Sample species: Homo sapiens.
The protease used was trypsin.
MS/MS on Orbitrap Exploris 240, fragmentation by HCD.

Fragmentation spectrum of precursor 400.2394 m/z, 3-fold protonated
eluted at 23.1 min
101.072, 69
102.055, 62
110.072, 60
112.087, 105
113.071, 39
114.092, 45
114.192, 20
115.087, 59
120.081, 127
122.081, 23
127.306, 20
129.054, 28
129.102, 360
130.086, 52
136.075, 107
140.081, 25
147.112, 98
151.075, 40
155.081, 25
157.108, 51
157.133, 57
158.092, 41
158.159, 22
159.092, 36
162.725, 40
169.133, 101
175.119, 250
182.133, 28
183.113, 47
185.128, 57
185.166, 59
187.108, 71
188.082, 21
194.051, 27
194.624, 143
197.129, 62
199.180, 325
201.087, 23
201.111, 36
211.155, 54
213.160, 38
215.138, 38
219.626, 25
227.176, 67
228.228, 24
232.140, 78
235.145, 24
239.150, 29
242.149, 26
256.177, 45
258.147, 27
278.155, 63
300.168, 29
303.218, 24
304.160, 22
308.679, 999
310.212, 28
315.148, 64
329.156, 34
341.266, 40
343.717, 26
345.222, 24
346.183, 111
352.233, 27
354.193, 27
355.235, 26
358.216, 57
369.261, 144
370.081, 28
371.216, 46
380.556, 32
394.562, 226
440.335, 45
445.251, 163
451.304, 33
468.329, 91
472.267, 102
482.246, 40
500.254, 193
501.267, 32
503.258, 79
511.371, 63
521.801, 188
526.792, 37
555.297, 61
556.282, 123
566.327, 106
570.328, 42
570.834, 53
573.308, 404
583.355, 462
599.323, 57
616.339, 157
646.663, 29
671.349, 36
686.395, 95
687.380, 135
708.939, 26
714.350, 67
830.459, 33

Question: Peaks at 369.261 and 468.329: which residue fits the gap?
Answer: The difference is 99.068, which corresponds to valine (V), residue mass 99.068.

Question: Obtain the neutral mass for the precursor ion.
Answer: 1197.696 Da, obtained as 3 × (m/z − 1.00728).

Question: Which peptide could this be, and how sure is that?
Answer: RVLVDVERGR, 99%

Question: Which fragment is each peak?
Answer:
- y5²⁺, 308.679
- b5, 583.355
- y1, 175.119
- prec-NH3³⁺, 394.562
- y4-NH3, 500.254
- y9²⁺, 521.801
- b3, 369.261
- y3²⁺, 194.624
- b2-NH3²⁺, 120.081
- b5-NH3, 566.327
- imm R-NH3, 112.087
- y8²⁺, 472.267
- b4, 468.329
- y2, 232.140
- y6-NH3, 714.350
- imm E, 102.055
- int(VL-CO), 185.166
- y5-NH3, 599.323
- y1-H2O, 157.108
- y3-NH3, 371.216
- b2, 256.177
- a4, 440.335
- y1-NH3, 158.092
- a3, 341.266
- int(VL), 213.160
- b4-NH3, 451.304
- b2-NH3, 239.150
- y5-NH3²⁺, 300.168
- b3-NH3, 352.233

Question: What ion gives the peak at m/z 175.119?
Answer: m/z 175.119 is due to y1, that is, the last residue (R), charge 1+.

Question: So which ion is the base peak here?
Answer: That peak, m/z 308.679, is y5²⁺: the last 5 residues (VERGR), charge 2+.

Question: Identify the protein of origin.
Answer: U1 small nuclear ribonucleoprotein 70 kDa (SNRNP70, P08621), residues 173 to 182.

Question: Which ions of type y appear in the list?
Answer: y1, y2, y3, y5, y8 and y9.